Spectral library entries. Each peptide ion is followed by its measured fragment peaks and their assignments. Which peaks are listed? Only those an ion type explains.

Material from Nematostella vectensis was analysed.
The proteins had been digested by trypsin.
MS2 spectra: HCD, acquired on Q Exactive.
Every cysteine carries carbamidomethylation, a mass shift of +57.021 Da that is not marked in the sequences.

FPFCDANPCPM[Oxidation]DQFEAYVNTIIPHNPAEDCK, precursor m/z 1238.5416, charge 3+
307.144  21.0 [y2]
311.170  3.7 [internal-NTI-H2O]
329.182  3.9 [internal-NTI]
349.162  4.5 [internal-PHN]
422.168  2.6 [y3]
520.188  4.6 [internal-PFCD]
534.232  12.4 [y9 2+]
591.219  3.1 [internal-PFCDA]
667.253  4.1 [b5]
705.266  4.4 [internal-PFCDAN]
719.301  33.2 [y6]
738.292  11.5 [b6]
833.339  19.6 [y7]
835.308  11.8 [b7-NH3]
852.330  32.1 [b7]
970.400  11.0 [y8]
1049.438  3.6 [y9-H2O]
1067.455  100.0 [y9]
1109.415  25.4 [b9]
1180.542  27.1 [y10]
1232.864  7.5 [precursor-NH3 3+]
1293.613  10.7 [y11]
1294.596  8.4 [y22-NH3 2+]
1394.676  9.6 [y12]
1431.652  14.6 [y24 2+]
1508.704  11.1 [y13]
1735.255  2.8 [y29 2+]
Est. probability: 90%

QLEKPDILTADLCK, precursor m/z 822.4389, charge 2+
129.102  100.0 [y1-H2O]
130.086  12.7 [y1-NH3]
133.043  11.7 [immonium C(cam)]
147.113  25.7 [y1]
214.155  17.0 [a2]
224.139  12.6 [b2-H2O]
225.122  6.7 [b2-NH3]
242.150  20.2 [b2]
274.121  13.5 [internal-LC]
307.143  33.4 [y2]
326.171  6.2 [internal-PDI]
353.182  12.1 [b3-H2O]
371.190  16.2 [b3]
420.228  12.2 [y3]
481.276  11.9 [b4-H2O]
535.251  5.7 [y4]
606.290  5.2 [y5]
707.346  6.2 [y6]
813.430  46.5 [precursor-H2O 2+]
813.927  81.0 [precursor-NH3 2+]
820.418  12.9 [y7]
1145.583  76.7 [y10]
Est. probability: 99%

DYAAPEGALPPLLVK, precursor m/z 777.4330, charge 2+
129.102  4.2 [y1-H2O]
130.086  2.4 [y1-NH3]
136.076  12.9 [immonium Y]
147.112  4.0 [y1]
187.072  2.1 [internal-EG]
199.108  15.6 [internal-PE-CO]
227.102  26.5 [internal-PE]
240.135  3.5 [internal-AAP]
246.182  6.9 [y2]
251.102  43.0 [a2]
258.110  3.0 [internal-EGA]
279.098  98.9 [b2]
284.124  9.3 [internal-PEG]
298.139  3.1 [internal-APE]
308.196  3.6 [internal-LPP]
332.120  2.6 [b3-H2O]
350.135  100.0 [b3]
355.162  16.3 [internal-APEG]
359.265  3.0 [y3]
421.170  16.1 [b4]
421.280  12.5 [internal-LPPL]
468.246  10.2 [internal-PEGAL]
520.348  11.6 [internal-PPLLV]
567.351  34.2 [y11 2+]
569.402  3.2 [y5]
666.455  94.7 [y6]
779.534  15.0 [y7]
850.572  3.4 [y8]
907.597  27.0 [y9]
1036.637  10.5 [y10]
1133.691  53.5 [y11]
Est. probability: 99%

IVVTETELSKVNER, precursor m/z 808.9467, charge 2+
175.119  46.9 [y1]
185.165  60.3 [a2]
201.123  14.3 [internal-VT]
213.160  100.0 [b2]
304.163  11.1 [y2]
517.270  12.6 [y4]
538.290  14.1 [y9 2+]
653.335  25.4 [y11 2+]
702.871  80.8 [y12 2+]
732.401  24.2 [y6]
799.936  42.0 [precursor-H2O 2+]
800.424  40.8 [precursor-NH3 2+]
845.484  12.1 [y7]
1075.568  49.5 [y9]
1204.604  20.2 [y10]
1305.665  60.9 [y11]
1404.717  41.6 [y12]
Est. probability: 99%

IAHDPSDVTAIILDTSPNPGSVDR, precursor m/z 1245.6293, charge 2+
175.119  23.8 [y1]
209.103  2.5 [internal-AH]
253.093  57.5 [internal-HD]
304.175  6.2 [b3-H2O]
322.187  35.0 [b3]
324.131  14.6 [internal-AHD]
419.205  4.3 [b4-H2O]
437.214  100.0 [b4]
621.301  4.4 [b6]
630.320  25.9 [y6]
736.325  23.1 [b7]
807.402  4.2 [a8]
835.392  31.1 [b8]
841.414  33.0 [y8]
918.435  7.3 [b9-H2O]
928.443  19.9 [y9]
936.442  16.5 [b9]
989.471  5.3 [b10-H2O]
1007.479  20.6 [b10]
1029.494  56.5 [y10]
1092.561  4.8 [a11]
1120.562  38.0 [b11]
1144.524  33.1 [y11]
1153.566  43.2 [y22 2+]
1233.648  26.3 [b12]
1237.117  27.5 [precursor-NH3 2+]
1257.608  43.7 [y12]
1346.726  14.5 [b13]
1370.693  50.3 [y13]
1461.760  19.9 [b14]
1483.774  21.6 [y14]
1554.804  16.4 [y15]
1562.792  4.1 [b15]
1631.825  4.5 [b16-H2O]
1649.843  6.2 [b16]
1655.858  31.8 [y16]
1754.928  21.7 [y17]
1860.923  5.1 [b18]
1869.957  4.3 [y18]
2036.037  4.1 [y20-H2O]
2054.050  73.3 [y20]
2169.065  15.6 [y21]
Est. probability: 99%